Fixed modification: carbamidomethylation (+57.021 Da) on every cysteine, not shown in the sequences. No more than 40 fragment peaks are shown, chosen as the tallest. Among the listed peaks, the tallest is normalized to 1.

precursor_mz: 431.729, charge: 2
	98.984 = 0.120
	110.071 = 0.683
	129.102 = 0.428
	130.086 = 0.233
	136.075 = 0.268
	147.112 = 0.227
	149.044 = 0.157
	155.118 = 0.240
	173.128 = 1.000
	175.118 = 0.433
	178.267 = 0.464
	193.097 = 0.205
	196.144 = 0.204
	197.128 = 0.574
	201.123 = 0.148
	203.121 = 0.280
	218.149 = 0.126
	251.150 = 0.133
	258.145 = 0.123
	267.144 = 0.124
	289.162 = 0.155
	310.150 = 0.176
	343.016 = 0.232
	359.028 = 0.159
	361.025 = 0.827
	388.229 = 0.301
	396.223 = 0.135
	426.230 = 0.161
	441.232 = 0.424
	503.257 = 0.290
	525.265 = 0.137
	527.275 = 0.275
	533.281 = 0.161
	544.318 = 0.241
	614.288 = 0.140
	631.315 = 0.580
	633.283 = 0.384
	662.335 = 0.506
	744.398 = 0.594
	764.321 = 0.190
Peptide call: SLDIDTAK
Confidence: 0.20
Could also be: SIDISEAK (prob. 0.15); SLEEEKK (prob. 0.05)
Annotated peaks for the leading candidate:
ion	m/z
y1	147.112
y2	218.149
y6	662.335
b2	201.123
y1-H2O	129.102
y1-NH3	130.086
a2	173.128

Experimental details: Recorded for this sample: organism: Papio (baboon). The protease used was trypsin. Setup: Orbitrap Fusion Lumos, HCD.